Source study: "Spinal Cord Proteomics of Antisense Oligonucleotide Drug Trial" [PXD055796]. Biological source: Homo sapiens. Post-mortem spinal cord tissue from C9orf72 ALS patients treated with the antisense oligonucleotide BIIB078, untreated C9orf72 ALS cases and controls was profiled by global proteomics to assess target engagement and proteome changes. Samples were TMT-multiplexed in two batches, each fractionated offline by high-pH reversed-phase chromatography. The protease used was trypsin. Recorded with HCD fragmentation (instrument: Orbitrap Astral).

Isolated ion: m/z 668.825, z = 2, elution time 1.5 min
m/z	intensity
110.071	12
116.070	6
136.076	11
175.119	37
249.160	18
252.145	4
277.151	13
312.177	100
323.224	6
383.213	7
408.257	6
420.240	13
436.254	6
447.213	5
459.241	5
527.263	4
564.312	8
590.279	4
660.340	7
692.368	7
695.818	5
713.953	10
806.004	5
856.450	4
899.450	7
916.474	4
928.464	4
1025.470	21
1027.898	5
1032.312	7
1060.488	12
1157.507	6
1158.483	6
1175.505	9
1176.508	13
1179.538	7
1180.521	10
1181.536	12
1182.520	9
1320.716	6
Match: (+304.21)-MQQMSDHR
Conf.: 0.98
PTMs: a TMTpro tag on the N-terminus | Chemical formula: C47[13C]7H90N16[15N]2O17S2 | Theoretical neutral mass: 1335.6348 Da | Intensity explained: 45% | Cleavages seen: 5 of 7 | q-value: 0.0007 | From protein: N(G),N(G)-dimethylarginine dimethylaminohydrolase 1 (DDAH1, O94760) | Position in protein: 201-208 | Observed mass: 1335.635 Da | Residues whose order the peaks leave open: M4-D6
Matched peaks: imm. H (110.071), y1+ (175.119), y2+ (312.177), a1+ (408.257), b1+ (436.254), b2+ (564.312), b3+ (692.368), b6+ (1025.470)